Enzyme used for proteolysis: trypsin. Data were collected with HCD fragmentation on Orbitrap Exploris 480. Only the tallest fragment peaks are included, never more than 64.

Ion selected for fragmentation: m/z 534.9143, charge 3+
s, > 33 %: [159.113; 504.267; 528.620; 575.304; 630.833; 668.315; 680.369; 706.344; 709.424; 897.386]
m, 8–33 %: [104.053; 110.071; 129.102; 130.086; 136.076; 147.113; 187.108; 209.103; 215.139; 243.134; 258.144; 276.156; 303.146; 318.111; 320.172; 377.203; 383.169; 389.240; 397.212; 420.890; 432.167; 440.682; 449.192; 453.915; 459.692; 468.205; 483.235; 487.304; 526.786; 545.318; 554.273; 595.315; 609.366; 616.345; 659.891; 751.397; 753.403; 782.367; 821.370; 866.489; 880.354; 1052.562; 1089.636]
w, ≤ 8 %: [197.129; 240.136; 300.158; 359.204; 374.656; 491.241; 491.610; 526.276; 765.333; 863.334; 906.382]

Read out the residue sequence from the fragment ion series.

For the precursor at m/z 534.9143 in charge state 3+, the neutral mass is 1601.721 Da.

y series, reading in from the C-terminus, initial value water plus a proton (19.018):
y1 147.113: +128.095 = K
y2 276.156: +129.043 = E
y3 389.240: +113.084 = L/I
y4 504.267: +115.027 = D
y5 575.304: +71.037 = A
y6 706.344: +131.040 = M
y7 821.370: +115.026 = D
From the final y ion to the whole peptide (MH+): 781.36 = residues not identified by this step

In the b series, reading runs from the N-terminus and begins at a proton (1.007):
b2 320.172: +319.165 = possibly R + Y (order not shown)
b3 483.235: +163.063 = Y
b4 554.273: +71.038 = A
b5 668.315: +114.042 = N
b7 897.386: +229.071 = possibly D + N (order not shown)

Given the precursor mass, the b ion at 668.315 and the y ion at 821.370 break bonds that are 114.05 apart: N

Result: <319.165>YANNDMADLEK, incomplete where a mass is shown. L stands for leucine or isoleucine, which have the same mass.

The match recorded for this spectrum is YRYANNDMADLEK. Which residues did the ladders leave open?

YR weighs 319.164, for the gap of 319.165.
Peptide mass: 1601.714 Da (calculated).

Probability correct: 99%
Peak identities: 104.05 immonium M | 129.10 y1-H2O | 130.09 y1-NH3 | 136.08 immonium Y | 147.11 y1 | 258.14 y2-H2O | 276.16 y2 | 300.16 ADL internal | 303.15 b2-NH3 | 318.11 DMA internal | 320.17 b2 | 383.17 b6-NH3(2+) | 389.24 y3 | 440.68 b7-NH3(2+) | 449.19 b7(2+) | 483.24 b3 | 504.27 y4 | 526.28 a4 | 554.27 b4 | 575.30 y5 | 668.32 b5 | 706.34 y6 | 765.33 b6-NH3 | 821.37 y7 | 880.35 b7-NH3 | 897.39 b7
Probable second peptide in the scan: ELVAHWLHEKSPR (3+), giving 243.13 b2 | 359.20 y3 | 616.35 y5 | 753.40 y6 | 866.49 y7 | 1052.56 y8